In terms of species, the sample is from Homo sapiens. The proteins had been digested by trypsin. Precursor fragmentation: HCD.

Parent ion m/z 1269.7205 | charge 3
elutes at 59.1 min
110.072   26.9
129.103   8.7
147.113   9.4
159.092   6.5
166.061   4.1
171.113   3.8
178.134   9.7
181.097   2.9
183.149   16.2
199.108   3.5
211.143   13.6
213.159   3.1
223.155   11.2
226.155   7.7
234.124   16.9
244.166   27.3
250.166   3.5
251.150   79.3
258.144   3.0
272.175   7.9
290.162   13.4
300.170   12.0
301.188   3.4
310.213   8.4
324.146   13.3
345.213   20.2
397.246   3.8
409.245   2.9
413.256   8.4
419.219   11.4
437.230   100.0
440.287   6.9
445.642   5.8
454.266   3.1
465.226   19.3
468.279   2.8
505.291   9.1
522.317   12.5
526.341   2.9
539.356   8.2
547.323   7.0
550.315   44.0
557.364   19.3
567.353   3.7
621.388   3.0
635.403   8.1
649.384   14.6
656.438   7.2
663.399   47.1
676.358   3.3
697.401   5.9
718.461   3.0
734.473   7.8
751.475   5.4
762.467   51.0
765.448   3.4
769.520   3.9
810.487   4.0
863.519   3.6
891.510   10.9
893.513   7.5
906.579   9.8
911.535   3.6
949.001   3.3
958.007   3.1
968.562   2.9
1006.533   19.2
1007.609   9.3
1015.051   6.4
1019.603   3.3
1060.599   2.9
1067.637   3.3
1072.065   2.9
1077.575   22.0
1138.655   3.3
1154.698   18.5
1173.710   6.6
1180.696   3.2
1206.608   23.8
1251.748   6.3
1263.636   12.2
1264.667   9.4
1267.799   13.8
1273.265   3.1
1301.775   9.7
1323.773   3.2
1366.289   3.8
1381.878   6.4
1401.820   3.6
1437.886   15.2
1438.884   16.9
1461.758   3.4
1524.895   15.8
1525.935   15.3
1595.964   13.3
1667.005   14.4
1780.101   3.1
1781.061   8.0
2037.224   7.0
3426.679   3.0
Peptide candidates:
1) LHWLLVEDAEGPTPLVSGLLAASGLLFTHLVVLTPK | high
Explained intensity: 78%
Bond coverage: 28 of 35
Protein's organism: Homo sapiens
Residues the ladder does not order: L1-H2, P12-T13, P14-V16, S17-G18, G24-L25, V32-L33
Ion assignments:
147.113 → y1
244.166 → y2
345.213 → y3
557.364 → y5
656.438 → y6
769.520 → y7
906.579 → y8
1007.609 → y9
1154.698 → y10
1267.799 → y11
1437.886 → y13
1524.895 → y14
1595.964 → y15
1667.005 → y16
1780.101 → y17
2037.224 → y20
1173.710 → y23^2
251.150 → b2
437.230 → b3
550.315 → b4
663.399 → b5
762.467 → b6
891.510 → b7
1006.533 → b8
1077.575 → b9
1206.608 → b10
1263.636 → b11
1461.758 → b13
958.007 → b18^2
129.103 → y1-H2O
226.155 → y2-H2O
440.287 → y4-H2O
539.356 → y5-H2O
419.219 → b3-H2O
949.001 → b18-H2O^2
223.155 → a2
522.317 → a4
635.403 → a5
734.473 → a6
863.519 → a7
171.113 → int. GL
181.097 → int. PT-H2O
183.149 → int. PL-CO
199.108 → int. PT
211.143 → int. PL
213.159 → int. LV
258.144 → int. SGL
272.175 → int. WL-CO
300.170 → int. WL
310.213 → int. PLV
324.146 → int. HW
397.246 → int. PLVS
409.245 → int. PTPL
413.256 → int. WLL
454.266 → int. PLVSG
567.353 → int. PLVSGL
110.072 → imm. H
159.092 → imm. W
1438.884 → y13 13C